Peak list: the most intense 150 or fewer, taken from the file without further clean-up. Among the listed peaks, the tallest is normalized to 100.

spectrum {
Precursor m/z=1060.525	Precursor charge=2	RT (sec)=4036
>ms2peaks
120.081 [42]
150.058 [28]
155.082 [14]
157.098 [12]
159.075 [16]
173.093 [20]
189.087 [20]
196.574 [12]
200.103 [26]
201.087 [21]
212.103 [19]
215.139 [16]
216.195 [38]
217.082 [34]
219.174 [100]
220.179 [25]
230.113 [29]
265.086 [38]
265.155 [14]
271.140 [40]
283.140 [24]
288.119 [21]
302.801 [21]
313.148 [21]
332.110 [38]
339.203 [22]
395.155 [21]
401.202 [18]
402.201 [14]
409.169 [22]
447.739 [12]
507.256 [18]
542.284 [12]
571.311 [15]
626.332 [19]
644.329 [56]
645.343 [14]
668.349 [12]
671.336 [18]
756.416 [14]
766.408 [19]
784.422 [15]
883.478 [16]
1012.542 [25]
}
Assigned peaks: 150.058 (y1), 200.103 (b2), 212.103 (int(TGA-H2O)), 230.113 (int(TGA)), 265.086 (y2), 271.140 (b3), 288.119 (int(TGE)), 332.110 (int(SED)), 401.202 (int(ITGE)), 671.336 (b7), 766.408 (b8-H2O), 784.422 (b8), 883.478 (b9), 1012.542 (b10)
Proposed peptide: QAAITGELVEIITGATASEDM, strong
Calculated monoisotopic mass: 2119.0355 Da | Intensity explained: 33% | Cleavages seen: 8 of 20 | Observed mass: 2119.035 Da | Order not shown by the fragments: Q1-A2, I4-E7, I11-E19

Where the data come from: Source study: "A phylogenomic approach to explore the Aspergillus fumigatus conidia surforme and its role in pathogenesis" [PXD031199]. Sample details: material: conidial surface peptides (trypsin shaving); medium: potato dextrose agar. Protein cleavage by trypsin. Instrument = Q Exactive HF.